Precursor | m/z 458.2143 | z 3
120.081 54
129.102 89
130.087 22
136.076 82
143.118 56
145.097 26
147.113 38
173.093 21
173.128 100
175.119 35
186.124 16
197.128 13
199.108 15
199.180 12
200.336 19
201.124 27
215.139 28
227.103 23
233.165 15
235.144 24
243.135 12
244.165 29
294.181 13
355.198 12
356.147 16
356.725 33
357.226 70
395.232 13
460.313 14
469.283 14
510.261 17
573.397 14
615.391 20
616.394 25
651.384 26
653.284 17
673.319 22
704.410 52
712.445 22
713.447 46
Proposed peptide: ATPEETAYDTFK [99%]
Modified residues: none | Chemical formula: C61H89N13O23 | Calculated monoisotopic mass: 1371.6194 Da | Explained intensity: 34% | Stretches of unproven order: A1-T2, P3-A7
Assigned peaks: 120.081 (F immonium), 129.102 (y1-H2O), 130.087 (y1-NH3), 136.076 (Y immonium), 145.097 (a2), 147.113 (y1), 173.093 (b2), 294.181 (y2), 356.147 (int. PEE), 395.232 (y3), 510.261 (y4), 673.319 (y5)

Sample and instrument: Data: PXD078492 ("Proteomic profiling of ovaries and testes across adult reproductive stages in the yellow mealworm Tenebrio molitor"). The sample was obtained from Tenebrio molitor. Recorded for this sample: material: ovary; time: 1 days post-eclosion. Proteins were proteolysed with trypsin. Acquisition: HCD on Q Exactive HF.